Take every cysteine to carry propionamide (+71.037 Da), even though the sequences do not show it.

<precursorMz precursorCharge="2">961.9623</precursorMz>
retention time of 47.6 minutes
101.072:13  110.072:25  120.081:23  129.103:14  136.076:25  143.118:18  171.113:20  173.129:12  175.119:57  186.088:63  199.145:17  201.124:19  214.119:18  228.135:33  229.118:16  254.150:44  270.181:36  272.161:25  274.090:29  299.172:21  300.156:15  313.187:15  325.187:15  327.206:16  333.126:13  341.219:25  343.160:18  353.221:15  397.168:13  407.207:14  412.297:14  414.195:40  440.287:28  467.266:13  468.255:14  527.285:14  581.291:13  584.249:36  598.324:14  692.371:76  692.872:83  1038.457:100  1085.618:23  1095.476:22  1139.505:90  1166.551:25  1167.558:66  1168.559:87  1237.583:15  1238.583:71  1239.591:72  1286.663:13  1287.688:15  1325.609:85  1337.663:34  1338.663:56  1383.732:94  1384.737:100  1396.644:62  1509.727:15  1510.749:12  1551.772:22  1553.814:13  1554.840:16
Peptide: ANLDLASVTPELDMYDR
Conf.: confident
Modifications: none
Chemical formula: C82H131N21O30S
Mass error: +0.5 ppm
Matched intensity: 38%
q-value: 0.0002
Precursor neutral mass: 1921.910 Da
Stretches of unproven order: A1-N2, P10-D13, M14-D16
Fragment assignments:
101.072:13[?]  110.072:25[?]  120.081:23[?]  129.103:14[?]  136.076:25[imm(Y)]  143.118:18[?]  171.113:20[?]  173.129:12[?]  175.119:57[y1]  186.088:63[b2]  199.145:17[?]  201.124:19[?]  214.119:18[?]  228.135:33[?]  229.118:16[?]  254.150:44[?]  270.181:36[?]  272.161:25[?]  274.090:29[?]  299.172:21[b3]  300.156:15[DLA internal]  313.187:15[?]  325.187:15[?]  327.206:16[?]  333.126:13[?]  341.219:25[?]  343.160:18[NLD internal]  353.221:15[?]  397.168:13[b4-NH3]  407.207:14[?]  412.297:14[?]  414.195:40[b4]  440.287:28[?]  467.266:13[?]  468.255:14[?]  527.285:14[b5]  581.291:13[b6-NH3]  584.249:36[y4]  598.324:14[b6]  692.371:76[?]  692.872:83[?]  1038.457:100[y8]  1085.618:23[?]  1095.476:22[?]  1139.505:90[y9]  1166.551:25[?]  1167.558:66[?]  1168.559:87[?]  1237.583:15[?]  1238.583:71[y10]  1239.591:72[y10 13C]  1286.663:13[?]  1287.688:15[?]  1325.609:85[y11]  1337.663:34[?]  1338.663:56[?]  1383.732:94[?]  1384.737:100[?]  1396.644:62[y12]  1509.727:15[y13]  1510.749:12[?]  1551.772:22[?]  1553.814:13[?]  1554.840:16[?]
Probably co-isolated: GITVNVVAPGFIETDMTR/2 at m/z 960.50, with b2 171.113, b3 272.161, y3 407.207, y10 1166.551, y11 1237.583

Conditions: The enzyme used for digestion was trypsin. The mass spectrometer was Q Exactive.